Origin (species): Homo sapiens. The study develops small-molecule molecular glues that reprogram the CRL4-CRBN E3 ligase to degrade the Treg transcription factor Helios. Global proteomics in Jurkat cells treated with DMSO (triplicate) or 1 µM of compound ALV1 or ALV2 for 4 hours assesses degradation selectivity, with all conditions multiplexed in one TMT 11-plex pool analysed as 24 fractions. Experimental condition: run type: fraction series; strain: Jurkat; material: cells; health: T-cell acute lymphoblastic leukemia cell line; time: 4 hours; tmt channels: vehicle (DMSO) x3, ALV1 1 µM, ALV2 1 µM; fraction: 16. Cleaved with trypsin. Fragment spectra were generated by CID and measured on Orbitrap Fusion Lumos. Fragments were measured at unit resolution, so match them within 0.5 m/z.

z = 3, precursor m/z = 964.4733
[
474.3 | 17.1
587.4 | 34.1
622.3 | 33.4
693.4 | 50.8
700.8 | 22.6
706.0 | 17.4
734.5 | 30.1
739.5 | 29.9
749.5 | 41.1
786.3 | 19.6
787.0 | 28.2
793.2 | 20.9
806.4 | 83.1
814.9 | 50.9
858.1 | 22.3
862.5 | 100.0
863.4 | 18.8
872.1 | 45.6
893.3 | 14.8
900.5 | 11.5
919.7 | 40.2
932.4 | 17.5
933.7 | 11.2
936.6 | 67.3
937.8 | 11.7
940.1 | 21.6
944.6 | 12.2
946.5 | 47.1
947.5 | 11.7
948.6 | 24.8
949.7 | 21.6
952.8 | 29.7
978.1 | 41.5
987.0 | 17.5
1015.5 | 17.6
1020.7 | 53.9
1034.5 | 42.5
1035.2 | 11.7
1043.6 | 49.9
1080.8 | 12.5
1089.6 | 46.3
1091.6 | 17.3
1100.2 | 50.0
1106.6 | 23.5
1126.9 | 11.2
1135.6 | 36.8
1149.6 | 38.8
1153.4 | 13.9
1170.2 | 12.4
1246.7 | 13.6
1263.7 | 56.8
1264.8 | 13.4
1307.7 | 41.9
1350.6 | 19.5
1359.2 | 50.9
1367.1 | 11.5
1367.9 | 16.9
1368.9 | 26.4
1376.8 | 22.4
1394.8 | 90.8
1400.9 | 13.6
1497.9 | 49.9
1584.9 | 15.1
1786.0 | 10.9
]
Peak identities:
862.5,b(5)
1394.8,b(9)
806.4,y(8)
936.6,b(13)++
1263.7,y(12)
1020.7,y(10)
1359.2,b(22)++
814.9,b(11)++
693.4,y(7)
1100.2,b(16)++
1043.6,b(15)++
1497.9,y(14)
1089.6,b(7)
872.1,b(12)++
1034.5,b(15)-H2O++
1307.7,b(8)
978.1,b(14)-H2O++
749.5,y(14)++
919.7,y(9)
1149.6,y(11)
1135.6,b(17)++
587.4,b(3)
622.3,y(6)
734.5,b(4)
700.8,y(13)++
1376.8,b(9)-H2O
793.2,y(15)++
863.4,b(5) isotope
1015.5,y(18)++
987.0,b(14)++
474.3,b(2)
1584.9,y(15)
1153.4,y(20)++
1400.9,y(13)
1264.8,y(12) isotope
1170.2,b(18)-H2O++
944.6,b(6)-NH3
1126.9,b(17)-H2O++
Peptide matches: {"[+229.1629]-DEIFQVQW[+31.9898]SPHNETILASSGTDR": "high"}
Modified residues: a TMT 6/10/11-plex tag on the N-terminus and dioxidation on W8
Molecular formula: C122[13C]4H192N33[15N]O44
Error: +1.5 ppm
Matched intensity: 74%
Cleavages seen: 16 of 22
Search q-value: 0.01
Protein match: Histone-binding protein RBBP4 (RBBP4, Q09028)
Stretches of unproven order: D1-E2, V6-Q7, S18-D22